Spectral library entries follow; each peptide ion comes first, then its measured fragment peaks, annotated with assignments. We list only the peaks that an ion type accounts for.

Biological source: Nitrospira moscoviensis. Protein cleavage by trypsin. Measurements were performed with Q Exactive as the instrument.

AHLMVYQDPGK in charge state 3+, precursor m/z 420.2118
101.0710 : 95 Imm-Q; 104.0531 : 33 Imm-M; 110.0711 : 122 Imm-H; 127.0860 : 33 internal-PG-CO; 129.1018 : 444 y1-H2O
130.0858 : 233 y1-NH3; 136.0751 : 1000 Imm-Y; 147.1121 : 275 y1; 155.0809 : 48 internal-PG; 186.1230 : 50 y2-H2O
204.1330 : 189 y2; 209.1027 : 157 b2; 283.1755 : 33 y3-H2O; 301.1853 : 577 y3; 322.1861 : 270 b3
416.2109 : 70 y4; 425.2319 : 31 a4; 453.2245 : 120 b4; 527.2406 : 34 y5-NH3; 552.2928 : 83 b5
Est. probability: 0.99

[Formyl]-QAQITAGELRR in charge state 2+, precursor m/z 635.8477
101.0717 : 283 Imm-Q; 112.0873 : 226 Imm-R-NH3; 129.0665 : 140 a1; 157.0611 : 473 b1; 157.1096 : 49 y1-H2O
158.0936 : 68 y1-NH3; 175.1194 : 1000 y1; 197.1297 : 53 internal-IT-H2O; 200.1033 : 366 a2; 210.0877 : 117 b2-H2O
211.0714 : 106 b2-NH3; 215.1402 : 54 internal-IT; 228.0982 : 951 b2; 338.1466 : 499 b3-H2O; 356.1569 : 574 b3
401.7317 : 86 y7++; 427.2827 : 59 y3-NH3; 444.3045 : 145 y3; 458.2754 : 67 y8++; 469.2400 : 132 b4
522.3022 : 53 y9++; 552.2786 : 64 b5-H2O; 557.8210 : 55 y10++; 570.2836 : 55 b5; 613.3405 : 227 y5-NH3
626.8395 : 131 p-H2O++; 627.3455 : 160 p-H2O++ isotope; 630.3730 : 95 y5; 684.3826 : 199 y6-NH3; 701.4125 : 117 y6
785.4269 : 557 y7-NH3; 802.4563 : 215 y7; 898.5101 : 199 y8-NH3; 915.5364 : 92 y8; 1096.5776 : 113 b10
Est. probability: 0.90

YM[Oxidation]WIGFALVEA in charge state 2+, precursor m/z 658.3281
102.0557 : 136 Imm-E; 120.0813 : 330 Imm-F; 136.0760 : 185 Imm-Y; 157.1339 : 28 internal-AL-CO; 159.0917 : 90 Imm-W
185.1292 : 65 internal-AL; 185.1647 : 77 internal-LV-CO; 201.0874 : 1000 y2-H2O; 201.1240 : 167 internal-VE-CO; 213.1600 : 60 internal-LV
219.0964 : 111 y2; 219.1144 : 25 internal-FA; 229.1187 : 257 internal-VE; 276.1346 : 77 internal-GFA; 306.1281 : 26 internal-M[Oxidation]W-CO
311.1065 : 203 b2; 334.1223 : 45 internal-M[Oxidation]W; 447.2074 : 42 internal-M[Oxidation]WI; 497.1856 : 100 b3; 582.2688 : 22 a4
610.2694 : 33 b4; 667.2888 : 42 b5; 750.3561 : 34 b6-CH4SO; 814.3560 : 52 b6; 821.4006 : 61 b7-CH4SO
857.3995 : 34 a7; 885.3869 : 80 b7; 934.4808 : 33 b8-CH4SO; 998.4783 : 20 b8
Est. probability: 0.99